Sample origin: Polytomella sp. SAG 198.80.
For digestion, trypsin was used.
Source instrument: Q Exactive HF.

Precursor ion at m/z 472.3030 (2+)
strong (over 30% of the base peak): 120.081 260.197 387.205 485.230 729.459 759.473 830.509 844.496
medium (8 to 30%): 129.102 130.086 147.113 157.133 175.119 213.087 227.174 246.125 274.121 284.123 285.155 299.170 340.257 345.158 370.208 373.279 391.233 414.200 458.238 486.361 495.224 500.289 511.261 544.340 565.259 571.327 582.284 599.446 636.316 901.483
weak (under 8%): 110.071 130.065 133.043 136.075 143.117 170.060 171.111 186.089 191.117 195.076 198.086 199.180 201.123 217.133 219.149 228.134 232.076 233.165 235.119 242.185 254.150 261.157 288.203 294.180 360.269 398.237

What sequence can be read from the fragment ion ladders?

With a charge of 2+, the precursor at m/z 472.3030 amounts to 942.591 Da as a neutral molecule.

y ions: C-terminus first, starting mass water plus a proton (19.018):
y1 147.113: +128.095 = K
y2 260.197: +113.084 = L/I
y3 373.279: +113.082 = L/I
y4 486.361: +113.082 = L/I
y5 599.446: +113.085 = L/I
y6 759.473: +160.027 = C(+57.02)
y7 830.509: +71.036 = A
End of the y ladder to MH+: 113.09 = L/I

In the b series, reading runs from the N-terminus and begins at a proton (1.007):
b 345.158: +344.151 = a gap, not read here
b 458.238: +113.080 = L/I
b 571.327: +113.089 = L/I
Remaining mass between the last b ion and MH+ - H2O: 354.26 = a gap, not read here

The assignment is LAC[+57.0215]LLLLK, and calculation gives its mass as 942.594 Da. Caveat: nothing in these steps tells L from I.

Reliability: near certain
Ion assignments: [(129.102, "y1-H2O"), (130.086, "y1-NH3"), (133.043, "imm. C(cam)"), (147.113, "y1"), (157.133, "a2"), (242.185, "y2-H2O"), (260.197, "y2"), (340.257, "internal LLL"), (345.158, "b3"), (373.279, "y3"), (387.205, "internal C[+57.0215]LL"), (458.238, "b4"), (486.361, "y4"), (500.289, "internal C[+57.0215]LLL"), (571.327, "b5"), (599.446, "y5"), (759.473, "y6"), (830.509, "y7")]